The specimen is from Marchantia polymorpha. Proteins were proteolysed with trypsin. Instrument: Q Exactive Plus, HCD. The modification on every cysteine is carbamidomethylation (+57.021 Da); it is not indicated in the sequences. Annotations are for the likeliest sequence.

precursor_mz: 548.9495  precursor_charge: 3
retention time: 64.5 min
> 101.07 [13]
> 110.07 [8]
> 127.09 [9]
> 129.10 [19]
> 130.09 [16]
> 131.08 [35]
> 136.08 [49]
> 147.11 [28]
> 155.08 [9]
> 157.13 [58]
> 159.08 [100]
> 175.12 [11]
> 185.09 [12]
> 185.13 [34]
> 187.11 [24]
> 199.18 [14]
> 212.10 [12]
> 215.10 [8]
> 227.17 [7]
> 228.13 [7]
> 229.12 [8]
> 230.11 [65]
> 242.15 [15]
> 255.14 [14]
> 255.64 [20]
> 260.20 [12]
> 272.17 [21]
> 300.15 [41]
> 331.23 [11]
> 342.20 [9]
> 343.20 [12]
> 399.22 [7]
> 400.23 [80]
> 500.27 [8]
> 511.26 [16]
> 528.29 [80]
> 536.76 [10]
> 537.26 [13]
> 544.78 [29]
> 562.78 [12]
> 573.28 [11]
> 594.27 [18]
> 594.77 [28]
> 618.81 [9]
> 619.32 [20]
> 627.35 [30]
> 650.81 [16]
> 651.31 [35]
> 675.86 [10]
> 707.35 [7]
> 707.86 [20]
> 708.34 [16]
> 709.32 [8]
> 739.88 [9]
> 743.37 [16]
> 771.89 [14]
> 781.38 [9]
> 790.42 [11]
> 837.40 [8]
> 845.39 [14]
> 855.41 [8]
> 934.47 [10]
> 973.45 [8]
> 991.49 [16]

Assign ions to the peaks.
175.12,y1 +R
272.17,y2 +P
400.23,y4 +GA
528.29,y5 +Q
627.35,y6 +V
790.42,y7 +Y
934.47,y9 +GS
991.49,y10 +G
544.78,y11^2 +P
573.28,y12^2 +G
185.13,b2 +AL
300.15,b3 +D
399.22,b4 +V
500.27,b5 +T
255.14,y2-NH3
511.26,y5-NH3
837.40,b10-H2O
157.13,a2
127.09,GP-CO internal
131.08,TG-CO internal
155.08,GP internal
159.08,TG internal
187.11,DV-CO internal
212.10,GPG internal
215.10,DV internal
228.13,VQ internal
229.12,LD internal
101.07,Q immonium
136.08,Y immonium

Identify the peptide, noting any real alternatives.
ALDVTGPGGSYVQGAPR
Chance of being right: 0.99
Other contenders: -

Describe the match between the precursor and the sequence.
The theoretical value, m/z 548.9495, yields a relative error of 0.0 ppm.

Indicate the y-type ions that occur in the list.
y1, y2, y4, y5, y6, y7, y9, y10, y11 and y12.